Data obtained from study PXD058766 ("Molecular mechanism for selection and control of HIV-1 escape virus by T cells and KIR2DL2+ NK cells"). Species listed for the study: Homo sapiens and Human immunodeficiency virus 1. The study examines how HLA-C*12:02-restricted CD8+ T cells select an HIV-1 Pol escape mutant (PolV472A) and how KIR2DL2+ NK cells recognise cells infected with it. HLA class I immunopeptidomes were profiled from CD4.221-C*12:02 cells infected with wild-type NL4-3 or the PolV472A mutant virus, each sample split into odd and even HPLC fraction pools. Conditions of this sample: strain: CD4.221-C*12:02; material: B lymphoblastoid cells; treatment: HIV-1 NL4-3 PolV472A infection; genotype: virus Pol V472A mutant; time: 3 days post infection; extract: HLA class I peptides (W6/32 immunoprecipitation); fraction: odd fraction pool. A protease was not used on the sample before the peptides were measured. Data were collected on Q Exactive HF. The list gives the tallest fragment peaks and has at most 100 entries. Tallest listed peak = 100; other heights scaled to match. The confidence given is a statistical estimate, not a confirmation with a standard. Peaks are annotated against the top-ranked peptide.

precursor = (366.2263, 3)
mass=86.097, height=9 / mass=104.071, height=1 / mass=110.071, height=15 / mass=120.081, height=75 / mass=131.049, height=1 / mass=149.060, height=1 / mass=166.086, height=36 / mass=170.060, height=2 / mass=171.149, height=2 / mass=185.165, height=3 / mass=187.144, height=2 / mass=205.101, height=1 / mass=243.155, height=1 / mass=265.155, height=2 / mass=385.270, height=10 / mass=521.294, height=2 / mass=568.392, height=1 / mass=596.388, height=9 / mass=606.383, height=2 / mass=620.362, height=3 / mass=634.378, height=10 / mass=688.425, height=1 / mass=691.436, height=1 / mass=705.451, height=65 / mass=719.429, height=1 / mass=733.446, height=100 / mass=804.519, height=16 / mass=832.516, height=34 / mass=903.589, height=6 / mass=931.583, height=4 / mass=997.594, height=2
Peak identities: L/I immonium 86.10; H immonium 110.07; F immonium 120.08; y1 166.09; a2 185.17; y2 265.16; RNLH internal 521.29; a5 568.39; b5 596.39; a6 705.45; b6 733.45; a7 804.52; b7 832.52; a8 903.59; b8 931.58; y8 997.59
Proposed peptides:
1. VIRNLHVVF (0.99)
Modified residues: none
Elemental formula: C52H85N15O11
Share of listed intensity explained: 90%
Bonds covered: 5 of 8
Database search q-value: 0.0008
Species: Homo sapiens
Neutral mass: 1095.657 Da